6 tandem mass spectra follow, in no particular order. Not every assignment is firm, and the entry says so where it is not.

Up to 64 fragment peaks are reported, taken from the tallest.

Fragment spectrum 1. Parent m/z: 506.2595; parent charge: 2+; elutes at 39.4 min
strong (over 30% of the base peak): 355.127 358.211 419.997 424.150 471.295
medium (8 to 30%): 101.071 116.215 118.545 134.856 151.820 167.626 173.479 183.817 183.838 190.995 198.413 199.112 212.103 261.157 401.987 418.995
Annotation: imm(Q) 101.071, int. PN 212.103, y2 261.157, b3 355.127, y3 358.211, b4-H2O 424.150, y4 471.295
Peptide: [Gln->pyro-Glu]-QDQSVLPNK, 50%

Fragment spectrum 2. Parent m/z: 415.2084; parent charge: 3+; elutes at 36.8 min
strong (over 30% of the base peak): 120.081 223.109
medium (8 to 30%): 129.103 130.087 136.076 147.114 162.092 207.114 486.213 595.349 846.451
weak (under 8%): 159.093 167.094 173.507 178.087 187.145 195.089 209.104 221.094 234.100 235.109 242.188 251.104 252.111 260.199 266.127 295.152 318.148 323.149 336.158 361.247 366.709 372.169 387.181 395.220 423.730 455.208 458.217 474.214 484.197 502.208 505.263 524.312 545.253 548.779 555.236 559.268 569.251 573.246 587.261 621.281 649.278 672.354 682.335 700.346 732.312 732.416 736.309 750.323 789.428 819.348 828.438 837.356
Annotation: imm(F) 120.081, y1-H2O 129.103, y1-NH3 130.087, imm(Y) 136.076, y1 147.114, int. GH-CO 167.094, int. GH 195.089, a2 207.114, int. HA 209.104, int. YG 221.094, int. SY-CO 223.109, b2 235.109, y2-H2O 242.188, int. SY 251.104, int. GGH 252.111, y2 260.199, int. GHA 266.127, int. AYT-H2O 318.148, int. GGHA 323.149, int. AYT 336.158, y3 361.247, y6 2+ 366.709, int. HAY 372.169, y7 2+ 395.220, y8 2+ 423.730, y9 2+ 505.263, y4 524.312, y10 2+ 548.779, y5 595.349, a6 621.281, b6 649.278, y6 732.416, y7 789.428, y8-H2O 828.438, y8 846.451
Peptide: FSYGGHAYTLK, 99%

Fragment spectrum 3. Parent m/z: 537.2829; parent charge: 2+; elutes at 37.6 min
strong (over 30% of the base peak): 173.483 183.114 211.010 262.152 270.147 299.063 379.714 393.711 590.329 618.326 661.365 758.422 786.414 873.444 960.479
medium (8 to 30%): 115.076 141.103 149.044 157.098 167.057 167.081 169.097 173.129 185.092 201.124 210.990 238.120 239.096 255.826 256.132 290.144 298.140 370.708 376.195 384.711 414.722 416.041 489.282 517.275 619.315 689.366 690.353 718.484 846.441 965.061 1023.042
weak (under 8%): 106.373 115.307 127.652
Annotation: no assignments
Peptide: unidentified

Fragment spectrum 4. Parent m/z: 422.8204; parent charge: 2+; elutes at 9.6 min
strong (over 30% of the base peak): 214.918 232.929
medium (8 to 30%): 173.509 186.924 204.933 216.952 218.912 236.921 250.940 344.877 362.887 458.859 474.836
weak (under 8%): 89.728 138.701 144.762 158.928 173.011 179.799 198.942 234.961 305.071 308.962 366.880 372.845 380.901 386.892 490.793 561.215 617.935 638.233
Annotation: no assignments
Peptide: no peptide assigned

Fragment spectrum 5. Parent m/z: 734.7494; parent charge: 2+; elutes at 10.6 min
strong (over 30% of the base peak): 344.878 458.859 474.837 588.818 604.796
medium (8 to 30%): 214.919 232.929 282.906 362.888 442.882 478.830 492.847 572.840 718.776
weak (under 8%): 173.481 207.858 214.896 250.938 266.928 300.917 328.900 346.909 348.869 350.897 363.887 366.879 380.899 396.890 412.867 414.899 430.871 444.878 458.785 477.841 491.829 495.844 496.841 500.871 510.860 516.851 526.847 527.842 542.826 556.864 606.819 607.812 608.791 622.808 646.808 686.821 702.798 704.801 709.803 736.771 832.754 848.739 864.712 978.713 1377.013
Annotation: no assignments
Peptide: none found

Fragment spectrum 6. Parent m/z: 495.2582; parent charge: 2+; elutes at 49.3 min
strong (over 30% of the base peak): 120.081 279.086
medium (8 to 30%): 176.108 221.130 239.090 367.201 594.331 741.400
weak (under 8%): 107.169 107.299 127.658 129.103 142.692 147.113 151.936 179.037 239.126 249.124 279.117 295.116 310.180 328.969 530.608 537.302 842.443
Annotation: imm(F) 120.081, y1-H2O 129.103, y1 147.113, a2 221.130, b2 249.124, y2 310.180, y3 367.201, y5 537.302, y6 594.331, y7 741.400, y8 842.443
Peptide: FTFGGIGYK, 98%

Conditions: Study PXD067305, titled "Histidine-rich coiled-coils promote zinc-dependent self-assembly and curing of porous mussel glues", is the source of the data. The material is from Mytilus edulis. Digestion was done with trypsin. The data come from Orbitrap Fusion.